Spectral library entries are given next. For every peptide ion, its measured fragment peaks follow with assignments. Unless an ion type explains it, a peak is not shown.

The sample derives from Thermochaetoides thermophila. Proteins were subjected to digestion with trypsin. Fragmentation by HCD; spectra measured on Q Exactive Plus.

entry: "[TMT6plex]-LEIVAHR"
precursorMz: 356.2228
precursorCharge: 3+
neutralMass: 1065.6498
data:
  - [472.295, 100, "b2"]
  - [383.214, 43, "y3"]
  - [343.253, 30, "b1"]
  - [175.118, 29, "y1"]
  - [444.301, 21, "a2"]
  - [482.282, 21, "y4"]
  - [585.379, 20, "b3"]
  - [230.170, 13, "cleaved tag"]
  - [312.177, 12, "y2"]
  - [557.385, 11, "a3"]
  - [209.103, 10, "int. AH"]
  - [315.258, 10, "a1"]
  - [110.071, 10, "H immonium"]
  - [295.150, 7, "y2-NH3"]
  - [366.187, 6, "y3-NH3"]
  - [156.592, 4, "y2^2"]
  - [158.092, 4, "y1-NH3"]
  - [192.111, 3, "y3^2"]
  - [181.108, 3, "int. AH-CO"]
  - [465.255, 2, "y4-NH3"]
  - [684.448, 2, "b4"]
  - [308.171, 2, "int. VAH"]
  - [294.166, 2, "y2-H2O"]
  - [112.087, 2, "R-NH3 immonium"]
  - [595.366, 1, "y5"]
  - [157.108, 1, "y1-H2O"]
  - [567.368, 1, "b3-H2O"]
  - [241.645, 1, "y4^2"]
Conf.: confident, 99%

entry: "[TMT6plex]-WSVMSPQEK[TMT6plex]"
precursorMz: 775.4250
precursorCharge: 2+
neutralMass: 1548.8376
data:
  - [230.169, 100, "cleaved tag"]
  - [730.428, 84, "y4"]
  - [820.421, 52, "b5"]
  - [817.460, 49, "y5"]
  - [1134.599, 47, "y8"]
  - [733.389, 45, "b4"]
  - [948.500, 42, "y6"]
  - [602.349, 41, "b3"]
  - [376.274, 41, "y1"]
  - [503.280, 36, "b2"]
  - [416.248, 32, "b1"]
  - [1047.570, 17, "y7"]
  - [388.253, 16, "a1"]
  - [505.317, 16, "y2"]
  - [766.418, 16, "precursor-H2O^2"]
  - [574.353, 14, "a3"]
  - [1174.569, 14, "b8"]
  - [802.410, 9, "b5-H2O"]
  - [584.339, 9, "b3-H2O"]
  - [792.429, 7, "a5"]
  - [1045.530, 7, "b7"]
  - [475.285, 5, "a2"]
  - [705.394, 4, "a4"]
  - [799.449, 4, "y5-H2O"]
  - [1116.580, 3, "y8-H2O"]
  - [616.348, 3, "y3-NH3"]
  - [485.271, 3, "b2-H2O"]
  - [1146.582, 3, "a8"]
  - [355.160, 3, "int. PQE"]
  - [1017.540, 3, "a7"]
  - [930.493, 3, "y6-H2O"]
  - [159.091, 2, "W immonium"]
  - [487.307, 2, "y2-H2O"]
  - [226.118, 2, "int. PQ"]
Conf.: confident, 99%